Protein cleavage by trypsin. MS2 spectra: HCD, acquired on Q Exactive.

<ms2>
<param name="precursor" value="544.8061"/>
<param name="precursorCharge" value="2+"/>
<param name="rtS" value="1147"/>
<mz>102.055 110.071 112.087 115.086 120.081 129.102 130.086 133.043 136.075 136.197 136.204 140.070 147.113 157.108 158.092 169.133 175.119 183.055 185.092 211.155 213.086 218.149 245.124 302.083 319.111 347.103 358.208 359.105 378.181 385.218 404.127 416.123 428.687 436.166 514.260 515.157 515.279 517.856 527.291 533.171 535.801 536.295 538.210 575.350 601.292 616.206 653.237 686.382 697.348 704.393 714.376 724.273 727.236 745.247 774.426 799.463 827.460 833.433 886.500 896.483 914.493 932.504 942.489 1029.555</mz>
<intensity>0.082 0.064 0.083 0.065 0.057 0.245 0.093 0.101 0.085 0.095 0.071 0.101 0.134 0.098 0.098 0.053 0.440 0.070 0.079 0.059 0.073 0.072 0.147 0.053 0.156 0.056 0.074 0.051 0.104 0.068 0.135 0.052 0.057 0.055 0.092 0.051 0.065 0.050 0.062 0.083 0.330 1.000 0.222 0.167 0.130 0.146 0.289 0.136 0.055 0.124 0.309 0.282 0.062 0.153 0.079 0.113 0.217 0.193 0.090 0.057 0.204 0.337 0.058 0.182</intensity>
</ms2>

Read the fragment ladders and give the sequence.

A neutral mass of 1087.598 Da follows from the precursor at m/z 544.8061 with charge 2+.

Take water plus a proton (19.018) as the start and read the y series from the C-terminus:
y1 175.119: +156.101 = R
y? 575.350: +400.231 = a gap (residues unknown)
y? 704.393: +129.043 = E
y? 833.433: +129.040 = E
y? 932.504: +99.071 = V
Going from the last y ion to the whole peptide (MH+): 156.10 = R

The b series goes from the N-terminus, and its starting value is a proton (1.007):
b? 385.218: +384.211 = a gap (residues unknown)
b? 514.260: +129.042 = E
b? 601.292: +87.032 = S
b? 714.376: +113.084 = L/I
b? 827.460: +113.084 = L/I
b? 914.493: +87.033 = S
The last b ion falls 156.10 short of MH+ minus water, which corresponds to R

The matching peptide is RVEESILSR; 1087.599 Da is its calculated mass. The mass differences alone cannot distinguish L from I.

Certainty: 0.99
Marked peaks: imm E (102.055) | imm R-NH3 (112.087) | y1-H2O (157.108) | y1-NH3 (158.092) | y1 (175.119) | y2-NH3 (245.124) | y3-NH3 (358.208) | b3 (385.218) | b4 (514.260) | p-H2O^2 (535.801) | p-NH3^2 (536.295) | y5 (575.350) | b5 (601.292) | y6-H2O (686.382) | b6-NH3 (697.348) | y6 (704.393) | b6 (714.376) | a7 (799.463) | b7 (827.460) | y7 (833.433) | a8 (886.500) | b8-H2O (896.483) | b8 (914.493) | y8 (932.504)